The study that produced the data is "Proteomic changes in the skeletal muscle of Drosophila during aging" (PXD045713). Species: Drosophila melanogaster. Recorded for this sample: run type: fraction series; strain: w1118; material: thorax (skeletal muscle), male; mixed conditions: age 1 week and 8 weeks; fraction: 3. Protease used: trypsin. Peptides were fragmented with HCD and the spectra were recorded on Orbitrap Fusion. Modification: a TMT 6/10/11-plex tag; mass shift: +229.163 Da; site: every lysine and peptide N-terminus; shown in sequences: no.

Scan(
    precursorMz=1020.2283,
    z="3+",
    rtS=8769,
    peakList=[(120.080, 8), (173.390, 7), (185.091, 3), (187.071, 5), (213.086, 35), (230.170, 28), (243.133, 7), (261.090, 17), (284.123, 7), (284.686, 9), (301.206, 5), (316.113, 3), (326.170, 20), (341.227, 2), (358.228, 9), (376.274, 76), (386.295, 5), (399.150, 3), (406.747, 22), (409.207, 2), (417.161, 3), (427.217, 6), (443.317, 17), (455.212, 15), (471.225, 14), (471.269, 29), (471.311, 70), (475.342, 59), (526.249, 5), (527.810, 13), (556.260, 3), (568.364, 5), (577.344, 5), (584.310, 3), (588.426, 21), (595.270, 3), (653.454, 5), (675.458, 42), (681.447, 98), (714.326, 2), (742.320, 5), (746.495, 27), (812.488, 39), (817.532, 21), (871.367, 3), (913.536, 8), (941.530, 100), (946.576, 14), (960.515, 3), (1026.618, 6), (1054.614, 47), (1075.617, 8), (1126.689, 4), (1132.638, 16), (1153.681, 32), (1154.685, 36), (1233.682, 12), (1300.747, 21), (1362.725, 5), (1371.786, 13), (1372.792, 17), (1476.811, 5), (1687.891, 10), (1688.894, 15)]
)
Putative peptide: AGLPLMELVFAPDLETGEEAASLVK [high]
Modified residues: only the fixed ones | Precursor mass error: -2.7 ppm | Intensity explained: 89% | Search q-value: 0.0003 | Protein: Glutamyl-tRNA(Gln) amidotransferase subunit B, mitochondrial (GatB, Q9VCD0) | Taxon: Drosophila melanogaster | Precursor neutral mass: 3057.663 Da | Residues the ladder does not order: P12-L14
Marked peaks: 376.274 [y1] | 475.342 [y2] | 588.426 [y3] | 675.458 [y4] | 746.495 [y5] | 817.532 [y6] | 946.576 [y7] | 1075.617 [y8] | 1132.638 [y9] | 1233.682 [y10] | 1362.725 [y11] | 1687.891 [y14] | 301.206 [b1] | 358.228 [b2] | 471.311 [b3] | 568.364 [b4] | 681.447 [b5] | 812.488 [b6] | 941.530 [b7] | 1054.614 [b8] | 1153.681 [b9] | 1300.747 [b10] | 1371.786 [b11] | 443.317 [a3] | 653.454 [a5] | 913.536 [a7] | 1026.618 [a8] | 185.091 [int. PD-CO] | 187.071 [int. GE] | 213.086 [int. PD] | 243.133 [int. EL] | 261.090 [int. ME] | 284.123 [int. APD] | 316.113 [int. GEE] | 326.170 [int. PDL] | 417.161 [int. ETGE] | 455.212 [int. PDLE] | 471.225 [int. PLME] | 556.260 [int. PDLET] | 584.310 [int. PLMEL] | 120.080 [imm. F] | 230.170 [tag ion] | 1154.685 [b9 isotope] | 1372.792 [b11 isotope] | 1688.894 [y14 isotope]